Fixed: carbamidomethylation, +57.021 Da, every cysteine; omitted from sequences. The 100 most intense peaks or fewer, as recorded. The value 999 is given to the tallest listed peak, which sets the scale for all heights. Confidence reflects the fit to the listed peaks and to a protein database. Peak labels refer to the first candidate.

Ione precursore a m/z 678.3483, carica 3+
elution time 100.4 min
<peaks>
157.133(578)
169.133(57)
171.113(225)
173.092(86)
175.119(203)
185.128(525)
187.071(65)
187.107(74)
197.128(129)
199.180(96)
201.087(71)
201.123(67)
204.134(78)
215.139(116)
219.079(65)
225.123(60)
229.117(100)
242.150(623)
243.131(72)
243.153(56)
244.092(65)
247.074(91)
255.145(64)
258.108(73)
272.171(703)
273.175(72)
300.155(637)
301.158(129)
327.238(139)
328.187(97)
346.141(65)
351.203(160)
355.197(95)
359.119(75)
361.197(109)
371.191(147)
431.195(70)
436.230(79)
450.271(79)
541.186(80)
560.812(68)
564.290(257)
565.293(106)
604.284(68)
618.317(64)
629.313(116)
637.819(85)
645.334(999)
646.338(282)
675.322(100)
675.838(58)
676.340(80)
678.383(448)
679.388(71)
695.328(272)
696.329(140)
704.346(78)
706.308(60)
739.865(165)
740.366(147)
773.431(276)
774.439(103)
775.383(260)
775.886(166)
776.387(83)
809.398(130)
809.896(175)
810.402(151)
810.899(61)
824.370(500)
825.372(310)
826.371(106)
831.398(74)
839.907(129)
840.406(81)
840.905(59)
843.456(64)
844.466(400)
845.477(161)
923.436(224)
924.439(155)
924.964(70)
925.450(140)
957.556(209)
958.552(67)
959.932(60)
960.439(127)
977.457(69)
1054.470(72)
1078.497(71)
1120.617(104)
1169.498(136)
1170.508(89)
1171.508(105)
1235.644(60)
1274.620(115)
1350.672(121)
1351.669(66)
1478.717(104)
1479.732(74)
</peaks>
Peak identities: y1 +R = 175.119, y2 +P = 272.171, y5 +PFE = 645.334, y6 +K = 773.431, y7 +A = 844.466, y8 +L = 957.556, y9 +Y = 1120.617, y9^2 = 560.812, y10 +D = 1235.644, y10^2 = 618.317, y11 +D = 1350.672, y11^2 = 675.838, y13 +GA = 1478.717, y13^2 = 739.865, y14^2 +A = 775.383, y15^2 +E = 839.907, y17^2 +GL = 924.964, b2 +IA = 185.128, b3 +G = 242.150, y2-17 = 255.145, y15-17^2 = 831.398, a2 = 157.133, internal GL = 171.113, internal EA-28 = 173.092, internal AD = 187.071, internal EA = 201.087, internal GAD = 244.092, internal EAG = 258.108, internal GADD = 359.119, internal AGLE = 371.191, b3 isotope = 243.153, y2 isotope = 273.175, y5 isotope = 646.338, y11^2 isotope = 676.340, y13^2 isotope = 740.366, y6 isotope = 774.439, y14^2 isotope = 775.886, y14^2 2nd isotope = 776.387, y15^2 isotope = 840.406, y15^2 2nd isotope = 840.905, y7 isotope = 845.477, y8 isotope = 958.552, y11 isotope = 1351.669, y13 isotope = 1479.732
Suggested sequence: IAGLEAGADDYLAKPFEPR
Estimated confidence: near certain
Modified residues: none
Calculated mass: 2032.0266 Da
Intensity explained: 52%
Protein match: DNA-binding response regulator PetR (petR, Q5LX38)
Organism: Ruegeria pomeroyi
Measured neutral mass: 2032.023 Da
Residues the ladder does not order: I1-A2, G7-A8, P15-E17
Probable co-eluting peptide: ALDMVEMGAFGGR (2+), giving b3 = 300.155, b4 = 431.195, y4 = 436.230, y6 = 564.290, y7 = 695.328, y8 = 824.370, y9 = 923.436

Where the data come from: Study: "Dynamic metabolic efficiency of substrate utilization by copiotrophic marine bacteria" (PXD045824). The study covers Alteromonas macleodii and Ruegeria pomeroyi DSS-3. The proteins had been digested by trypsin. Measured on Orbitrap Fusion.